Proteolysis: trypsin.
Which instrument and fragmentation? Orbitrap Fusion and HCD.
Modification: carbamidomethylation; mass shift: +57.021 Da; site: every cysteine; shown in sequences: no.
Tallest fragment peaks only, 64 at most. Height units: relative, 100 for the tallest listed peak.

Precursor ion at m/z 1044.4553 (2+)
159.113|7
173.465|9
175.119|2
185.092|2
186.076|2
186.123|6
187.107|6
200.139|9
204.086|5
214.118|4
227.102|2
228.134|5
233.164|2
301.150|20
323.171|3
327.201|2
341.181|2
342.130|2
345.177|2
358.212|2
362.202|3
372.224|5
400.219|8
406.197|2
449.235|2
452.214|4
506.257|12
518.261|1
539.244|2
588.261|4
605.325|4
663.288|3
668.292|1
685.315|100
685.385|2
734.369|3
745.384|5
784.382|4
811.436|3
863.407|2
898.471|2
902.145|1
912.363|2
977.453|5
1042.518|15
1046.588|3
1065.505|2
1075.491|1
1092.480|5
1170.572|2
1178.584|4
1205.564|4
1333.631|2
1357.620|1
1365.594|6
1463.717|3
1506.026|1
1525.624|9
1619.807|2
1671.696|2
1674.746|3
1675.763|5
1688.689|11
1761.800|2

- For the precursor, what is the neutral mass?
  2086.896 Da, the result of (m/z minus 1.00728) times 2.

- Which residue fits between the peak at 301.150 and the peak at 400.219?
  The residue matching the gap of 99.069 is valine (V), residue mass 99.068.

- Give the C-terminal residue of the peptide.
  That is lysine (K).

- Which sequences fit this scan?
  SVNVYCCLDNEEVGSNTK
Probability: 0.99

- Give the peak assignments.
  362.202 is y3+, 449.235 is y4+, 506.257 is y5+, 605.325 is y6+, 734.369 is y7+, 863.407 is y8+, 977.453 is y9+, 1092.480 is y10+, 1205.564 is y11+, 1365.594 is y12+, 1525.624 is y13+, 1688.689 is y14+, 187.107 is b2+, 301.150 is b3+, 400.219 is b4+, 345.177 is y3-NH3+, 159.113 is a2+, 372.224 is a4+

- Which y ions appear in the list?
  y3, y4, y5, y6, y7, y8, y9, y10, y11, y12, y13 and y14.

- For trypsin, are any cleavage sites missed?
  None.

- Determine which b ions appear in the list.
  b2, b3 and b4.